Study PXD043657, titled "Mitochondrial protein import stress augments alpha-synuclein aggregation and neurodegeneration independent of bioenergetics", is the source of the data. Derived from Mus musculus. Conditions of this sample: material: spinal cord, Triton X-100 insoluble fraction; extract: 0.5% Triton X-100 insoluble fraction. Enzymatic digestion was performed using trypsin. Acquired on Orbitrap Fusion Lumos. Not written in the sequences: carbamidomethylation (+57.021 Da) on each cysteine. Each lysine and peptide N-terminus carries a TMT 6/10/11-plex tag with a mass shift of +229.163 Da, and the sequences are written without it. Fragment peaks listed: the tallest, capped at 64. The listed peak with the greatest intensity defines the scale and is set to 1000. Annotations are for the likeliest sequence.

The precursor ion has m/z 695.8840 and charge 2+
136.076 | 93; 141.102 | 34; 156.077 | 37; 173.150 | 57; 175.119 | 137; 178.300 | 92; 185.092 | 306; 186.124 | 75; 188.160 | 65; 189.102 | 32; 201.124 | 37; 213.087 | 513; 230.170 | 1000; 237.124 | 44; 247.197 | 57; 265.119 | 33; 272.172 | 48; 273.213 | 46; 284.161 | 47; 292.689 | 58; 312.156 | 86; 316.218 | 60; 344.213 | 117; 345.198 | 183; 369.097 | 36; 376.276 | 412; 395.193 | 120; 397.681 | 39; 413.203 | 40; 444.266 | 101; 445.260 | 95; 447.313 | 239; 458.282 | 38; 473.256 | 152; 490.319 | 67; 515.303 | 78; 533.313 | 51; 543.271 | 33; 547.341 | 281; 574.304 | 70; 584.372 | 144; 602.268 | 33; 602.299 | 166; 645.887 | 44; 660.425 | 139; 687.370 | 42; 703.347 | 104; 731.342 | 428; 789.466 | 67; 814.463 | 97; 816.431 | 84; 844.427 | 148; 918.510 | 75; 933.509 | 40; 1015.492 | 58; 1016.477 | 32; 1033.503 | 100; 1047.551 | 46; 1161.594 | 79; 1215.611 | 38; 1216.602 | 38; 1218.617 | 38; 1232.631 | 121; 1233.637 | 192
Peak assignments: 376.276: y1+ +K; 490.319: y2+ +N; 547.341: y3+ +G; 660.425: y4+ +I; 789.466: y5+ +E; 918.510: y6+ +E; 1047.551: y7+ +E; 344.213: b1+ +N; 473.256: b2+ +E; 602.299: b3+ +E; 731.342: b4+ +E; 844.427: b5+ +I; 1015.492: b7+ +GN; 316.218: a1+; 445.260: a2+; 574.304: a3+; 703.347: a4+; 816.431: a5+; 687.370: precursor-NH3++; 230.170: intact tag
Best candidate: NEEEIGNK
How sure: firm
Mods: only the fixed ones
Elemental formula: C53[13C]8H101N13[15N]2O21
Calculated monoisotopic mass: 1389.7506 Da
Backbone bonds with an ion: 7 of 7
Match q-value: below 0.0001
Protein: RUN and FYVE domain-containing protein 2 (Rufy2, Q8R4C2)
Position in protein: 186-193
Protein's organism: Mus musculus
Observed mass: 1389.753 Da